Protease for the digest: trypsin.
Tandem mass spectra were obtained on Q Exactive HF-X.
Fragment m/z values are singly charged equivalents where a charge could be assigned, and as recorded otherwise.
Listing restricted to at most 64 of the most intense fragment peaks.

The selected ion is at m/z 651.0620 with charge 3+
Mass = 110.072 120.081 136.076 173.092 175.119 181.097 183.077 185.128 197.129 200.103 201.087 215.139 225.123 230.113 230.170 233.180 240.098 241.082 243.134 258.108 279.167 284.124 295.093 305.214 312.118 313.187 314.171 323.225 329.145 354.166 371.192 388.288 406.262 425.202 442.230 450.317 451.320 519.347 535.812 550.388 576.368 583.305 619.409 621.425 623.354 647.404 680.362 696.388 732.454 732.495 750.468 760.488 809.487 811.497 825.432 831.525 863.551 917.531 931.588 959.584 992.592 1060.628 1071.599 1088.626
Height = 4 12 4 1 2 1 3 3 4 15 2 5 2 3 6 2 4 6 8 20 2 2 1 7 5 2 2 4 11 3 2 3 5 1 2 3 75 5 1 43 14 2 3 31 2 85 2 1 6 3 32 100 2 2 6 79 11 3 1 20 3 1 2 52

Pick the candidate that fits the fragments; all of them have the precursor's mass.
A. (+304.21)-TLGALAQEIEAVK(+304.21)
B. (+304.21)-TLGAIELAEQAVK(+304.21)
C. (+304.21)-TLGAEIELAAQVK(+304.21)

Candidate A.

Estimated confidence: high
Peak annotations: 760.488 (b5), 647.404 (b4), 831.525 (b6), 451.320 (y1), 1088.626 (b8), 550.388 (y2), 750.468 (y4), 621.425 (y3), 959.584 (b7), 258.108 (int QE), 200.103 (int AQ), 576.368 (b3), 863.551 (y5), 329.145 (int AQE), 243.134 (int EI), 305.214 (tag ion), 732.454 (y4-H2O), 519.347 (b2), 215.139 (int EI-CO), 406.262 (b1), 240.098 (int QE-H2O), 183.077 (int EA-H2O), 992.592 (y6), 619.409 (a4), 732.495 (a5), 185.128 (int AL), 230.113 (int QE-CO), 225.123 (int EI-H2O), 313.187 (int LAQ), 314.171 (int IEA), 442.230 (int LAQE), 1071.599 (b8-NH3), 201.087 (int EA), 371.192 (int QEI), 1060.628 (a8), 173.092 (int EA-CO), 931.588 (a7)